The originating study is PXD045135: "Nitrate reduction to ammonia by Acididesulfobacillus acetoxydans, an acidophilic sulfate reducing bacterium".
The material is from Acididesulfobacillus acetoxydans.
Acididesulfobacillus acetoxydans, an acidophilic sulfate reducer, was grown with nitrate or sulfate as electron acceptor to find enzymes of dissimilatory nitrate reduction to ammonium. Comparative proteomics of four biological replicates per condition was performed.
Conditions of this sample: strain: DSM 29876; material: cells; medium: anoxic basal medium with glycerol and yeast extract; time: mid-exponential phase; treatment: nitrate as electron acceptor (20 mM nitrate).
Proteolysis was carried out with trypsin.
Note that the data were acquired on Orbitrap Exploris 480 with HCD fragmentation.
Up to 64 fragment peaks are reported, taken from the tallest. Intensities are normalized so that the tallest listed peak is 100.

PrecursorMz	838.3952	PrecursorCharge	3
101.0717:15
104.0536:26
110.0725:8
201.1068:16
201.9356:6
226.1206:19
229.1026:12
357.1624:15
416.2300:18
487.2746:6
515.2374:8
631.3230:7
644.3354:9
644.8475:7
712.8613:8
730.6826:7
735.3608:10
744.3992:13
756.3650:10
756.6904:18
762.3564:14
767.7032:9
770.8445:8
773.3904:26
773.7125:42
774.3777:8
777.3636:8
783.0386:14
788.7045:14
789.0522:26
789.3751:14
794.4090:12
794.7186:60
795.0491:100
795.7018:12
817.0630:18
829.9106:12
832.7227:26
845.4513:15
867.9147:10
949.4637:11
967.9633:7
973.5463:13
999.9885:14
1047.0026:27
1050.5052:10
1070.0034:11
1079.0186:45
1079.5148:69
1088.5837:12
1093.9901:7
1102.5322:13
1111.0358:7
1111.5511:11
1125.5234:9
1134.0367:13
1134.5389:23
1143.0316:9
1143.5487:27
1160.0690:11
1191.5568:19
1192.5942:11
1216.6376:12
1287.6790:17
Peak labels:
101.0717,immonium Q
104.0536,immonium M
110.0725,immonium H
201.1068,a2
229.1026,b2
357.1624,b3
416.2300,y4
487.2746,y9++
515.2374,b5
631.3230,y6
644.3354,y12++
712.8613,y13++
744.3992,y7
794.4090,y14++
794.7186,y21+++
795.0491,y21+++ isotope
817.0630,precursor-CH4SO+++
832.7227,precursor-NH3+++
845.4513,y8
867.9147,y15++
949.4637,y16++
973.5463,y9
999.9885,y17++
1050.5052,y18++
1070.0034,y19-H2O++
1079.0186,y19++
1079.5148,y19++ isotope
1088.5837,y10
1134.0367,y20-H2O++
1134.5389,y20-NH3++
1143.0316,y20++
1191.5568,y21++
1216.6376,y11
1287.6790,y12
Best candidate: MPQGTTYM(ox)YHAQDKTLNTPGSR
Match confidence: 99%
Molecular formula: C106H165N31O36S2 | Calculated mass: 2512.1475 Da | Intensity explained: 62% | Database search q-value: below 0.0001 | Protein: nitrate reductase (quinone) (DEACI_1355, A0A8S0WF62) | Observed mass: 2512.164 Da